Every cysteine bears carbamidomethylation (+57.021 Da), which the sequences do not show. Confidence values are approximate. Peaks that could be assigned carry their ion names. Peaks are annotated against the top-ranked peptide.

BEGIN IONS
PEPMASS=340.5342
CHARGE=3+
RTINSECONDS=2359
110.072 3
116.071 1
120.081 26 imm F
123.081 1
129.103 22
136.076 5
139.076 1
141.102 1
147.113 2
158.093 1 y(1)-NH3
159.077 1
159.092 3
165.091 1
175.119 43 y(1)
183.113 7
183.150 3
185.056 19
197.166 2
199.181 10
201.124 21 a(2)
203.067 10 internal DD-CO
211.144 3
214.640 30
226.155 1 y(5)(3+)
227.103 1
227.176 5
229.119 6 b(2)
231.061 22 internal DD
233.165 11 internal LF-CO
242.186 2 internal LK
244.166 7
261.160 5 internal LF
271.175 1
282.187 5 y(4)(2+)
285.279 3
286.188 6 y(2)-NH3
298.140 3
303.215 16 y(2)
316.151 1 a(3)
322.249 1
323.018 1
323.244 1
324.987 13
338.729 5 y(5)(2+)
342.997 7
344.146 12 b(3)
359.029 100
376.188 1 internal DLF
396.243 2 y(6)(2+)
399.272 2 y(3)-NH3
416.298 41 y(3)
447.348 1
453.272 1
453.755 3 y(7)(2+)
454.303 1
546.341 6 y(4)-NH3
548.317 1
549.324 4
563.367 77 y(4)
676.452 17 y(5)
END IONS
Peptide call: LDDLFLKR
Estimated confidence: high
Elemental formula: C47H78N12O13
Monoisotopic mass: 1018.5811 Da
Precursor mass error: -0.4 ppm
Intensity explained: 56%
Precursor neutral mass: 1018.581 Da

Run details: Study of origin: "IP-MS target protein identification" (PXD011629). Enzyme: trypsin. Precursor fragmentation: HCD.